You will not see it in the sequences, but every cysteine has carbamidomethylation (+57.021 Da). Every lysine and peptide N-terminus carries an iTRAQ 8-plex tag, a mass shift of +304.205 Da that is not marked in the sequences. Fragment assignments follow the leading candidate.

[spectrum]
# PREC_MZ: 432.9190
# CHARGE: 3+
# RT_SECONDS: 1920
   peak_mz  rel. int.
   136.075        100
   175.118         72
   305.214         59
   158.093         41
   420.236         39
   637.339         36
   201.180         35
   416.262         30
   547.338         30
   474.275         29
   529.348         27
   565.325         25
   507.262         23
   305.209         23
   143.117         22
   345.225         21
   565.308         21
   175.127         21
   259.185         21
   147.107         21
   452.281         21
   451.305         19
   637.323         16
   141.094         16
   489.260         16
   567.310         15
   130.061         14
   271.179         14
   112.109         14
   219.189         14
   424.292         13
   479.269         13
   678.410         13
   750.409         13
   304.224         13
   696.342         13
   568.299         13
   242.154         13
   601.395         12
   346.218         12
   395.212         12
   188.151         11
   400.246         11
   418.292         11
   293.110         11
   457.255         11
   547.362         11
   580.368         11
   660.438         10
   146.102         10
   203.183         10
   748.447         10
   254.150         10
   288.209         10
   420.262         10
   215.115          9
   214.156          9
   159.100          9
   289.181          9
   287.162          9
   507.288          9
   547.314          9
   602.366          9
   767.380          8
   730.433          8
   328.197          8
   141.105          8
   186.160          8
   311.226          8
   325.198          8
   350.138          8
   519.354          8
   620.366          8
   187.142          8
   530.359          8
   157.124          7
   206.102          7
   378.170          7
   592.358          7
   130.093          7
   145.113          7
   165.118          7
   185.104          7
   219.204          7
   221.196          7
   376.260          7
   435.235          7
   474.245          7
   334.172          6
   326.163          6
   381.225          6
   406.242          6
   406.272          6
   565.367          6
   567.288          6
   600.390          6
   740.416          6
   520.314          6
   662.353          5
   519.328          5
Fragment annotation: 136.075 [Y immonium] | 175.118 [y1] | 305.214 [intact tag] | 158.093 [y1-NH3] | 547.338 [b2] | 474.275 [y4] | 345.225 [y3] | 637.323 [y5] | 271.179 [y2-NH3] | 750.409 [y6] | 328.197 [y3-NH3] | 519.354 [a2]
Candidate sequences:
  ELLYEGLR (good)
Modified residues: only the fixed ones; Precursor mass error: -3.1 ppm; Protein match: Sidekick cell adhesion molecule 2 (SDK2, A0ABI8AIH6); Location: 1543-1550; Organism: Felis catus; Measured neutral mass: 1295.735 Da; Order not shown by the fragments: E1-L2, G6-L7

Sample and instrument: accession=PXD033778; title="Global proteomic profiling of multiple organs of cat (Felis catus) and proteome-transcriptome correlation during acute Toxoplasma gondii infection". The material is from Felis catus. Sample details: time: 7 days post-infection. Digestion: trypsin. Source instrument: TripleTOF 5600.